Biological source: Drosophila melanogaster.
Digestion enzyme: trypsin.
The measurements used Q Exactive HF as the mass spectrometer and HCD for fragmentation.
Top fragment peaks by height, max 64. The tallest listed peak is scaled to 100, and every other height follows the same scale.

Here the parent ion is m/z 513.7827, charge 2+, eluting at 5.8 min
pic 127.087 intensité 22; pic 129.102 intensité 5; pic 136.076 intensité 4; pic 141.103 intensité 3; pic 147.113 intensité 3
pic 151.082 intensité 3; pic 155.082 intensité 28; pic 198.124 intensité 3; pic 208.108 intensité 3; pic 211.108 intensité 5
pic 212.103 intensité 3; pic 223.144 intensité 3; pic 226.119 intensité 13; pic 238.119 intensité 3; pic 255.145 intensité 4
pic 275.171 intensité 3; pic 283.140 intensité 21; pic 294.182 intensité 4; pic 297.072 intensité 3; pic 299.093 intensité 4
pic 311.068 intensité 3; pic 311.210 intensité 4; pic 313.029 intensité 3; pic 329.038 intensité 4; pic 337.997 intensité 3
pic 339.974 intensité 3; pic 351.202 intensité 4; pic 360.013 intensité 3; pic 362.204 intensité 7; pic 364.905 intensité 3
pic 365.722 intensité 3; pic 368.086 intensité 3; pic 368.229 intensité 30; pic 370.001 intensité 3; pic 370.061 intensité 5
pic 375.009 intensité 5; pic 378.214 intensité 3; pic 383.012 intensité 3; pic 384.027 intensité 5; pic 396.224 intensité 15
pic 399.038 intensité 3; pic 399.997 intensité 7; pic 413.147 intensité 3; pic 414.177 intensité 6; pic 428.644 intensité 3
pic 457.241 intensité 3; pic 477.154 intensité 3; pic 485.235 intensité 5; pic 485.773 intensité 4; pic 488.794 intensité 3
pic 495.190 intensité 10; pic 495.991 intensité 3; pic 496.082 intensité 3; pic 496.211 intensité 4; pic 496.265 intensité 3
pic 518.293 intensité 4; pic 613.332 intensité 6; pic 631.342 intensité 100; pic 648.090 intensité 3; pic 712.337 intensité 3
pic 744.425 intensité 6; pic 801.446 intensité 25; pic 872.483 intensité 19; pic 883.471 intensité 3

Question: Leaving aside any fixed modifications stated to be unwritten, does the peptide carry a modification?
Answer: Yes. To report: oxidation on P6.

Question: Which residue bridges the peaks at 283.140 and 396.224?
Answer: Measured gap 113.084 versus residue mass 113.084: a match to leucine or isoleucine (L/I).

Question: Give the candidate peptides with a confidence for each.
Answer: GPAGIP(+15.99)GVSGAK
Confidence in the match: highly likely

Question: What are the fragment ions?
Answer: 127.09 = a2, 129.10 = y1-H2O, 147.11 = y1, 155.08 = b2, 198.12 = a3, 208.11 = b3-H2O, 226.12 = b3, 255.15 = a4, 275.17 = y3, 283.14 = b4, 362.20 = y4, 368.23 = a5, 378.21 = b5-H2O, 396.22 = b5, 485.24 = internal P(+15.99)GVSGA, 518.29 = y6, 613.33 = y7-H2O, 631.34 = y7, 744.43 = y8, 801.45 = y9, 872.48 = y10

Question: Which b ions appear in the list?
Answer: b2, b3, b4 and b5.

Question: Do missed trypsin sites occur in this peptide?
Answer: None were missed.